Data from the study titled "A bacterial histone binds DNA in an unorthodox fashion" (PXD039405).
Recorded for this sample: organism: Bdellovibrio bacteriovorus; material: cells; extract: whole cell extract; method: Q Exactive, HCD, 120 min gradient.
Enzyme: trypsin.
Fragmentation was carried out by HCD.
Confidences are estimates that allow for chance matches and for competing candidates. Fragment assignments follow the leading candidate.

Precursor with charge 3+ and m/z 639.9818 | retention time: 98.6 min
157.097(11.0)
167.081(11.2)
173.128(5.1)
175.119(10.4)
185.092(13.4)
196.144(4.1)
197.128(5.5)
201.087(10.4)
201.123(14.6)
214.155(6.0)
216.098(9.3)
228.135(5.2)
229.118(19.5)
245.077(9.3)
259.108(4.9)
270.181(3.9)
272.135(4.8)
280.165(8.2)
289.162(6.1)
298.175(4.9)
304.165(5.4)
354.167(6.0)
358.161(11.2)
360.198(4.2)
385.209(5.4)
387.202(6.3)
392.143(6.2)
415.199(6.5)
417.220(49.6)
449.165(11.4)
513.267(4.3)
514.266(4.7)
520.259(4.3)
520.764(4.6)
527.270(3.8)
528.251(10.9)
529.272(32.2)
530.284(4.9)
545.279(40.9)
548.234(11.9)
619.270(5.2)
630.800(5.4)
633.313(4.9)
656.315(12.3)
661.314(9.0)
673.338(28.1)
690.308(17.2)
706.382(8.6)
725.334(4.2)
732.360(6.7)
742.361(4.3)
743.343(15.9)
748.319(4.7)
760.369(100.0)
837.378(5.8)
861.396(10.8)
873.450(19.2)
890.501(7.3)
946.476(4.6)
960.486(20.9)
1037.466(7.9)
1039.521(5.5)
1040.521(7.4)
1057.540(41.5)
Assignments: 175.119: y1; 289.162: y2; 360.198: y3; 417.220: y4; 545.279: y5; 673.338: y6; 760.369: y7; 873.450: y8; 960.486: y9; 1057.540: y10; 529.272: y10++; 229.118: b2; 358.161: b3; 661.314: b6; 732.360: b7; 861.396: b8; 272.135: y2-NH3; 528.251: y5-NH3; 656.315: y6-NH3; 742.361: y7-H2O; 743.343: y7-NH3; 1039.521: y10-H2O; 1040.521: y10-NH3; 520.764: y10-NH3++; 201.123: a2; 157.097: int(GV); 167.081: int(PS-H2O); 185.092: int(PS); 201.087: int(AE); 216.098: int(SQ); 228.135: int(GVA); 245.077: int(DE); 280.165: int(PSI-H2O); 298.175: int(PSI); 304.165: int(FGV); 385.209: int(PSIS); 392.143: int(DEF); 449.165: int(DEFG); 513.267: int(PSISQ)
Top hit: IDEFGVAEPSISQQGANR (99%)
Modifications: none | Precursor error: +0.4 ppm | Explained intensity: 80% | From protein: Protein translocase subunit SecD (secD, A0A150WDA3) | Protein positions: 161-178 | Organism: Bdellovibrio bacteriovorus | Precursor neutral mass: 1916.924 Da | Order not shown by the fragments: I1-D2, F4-V6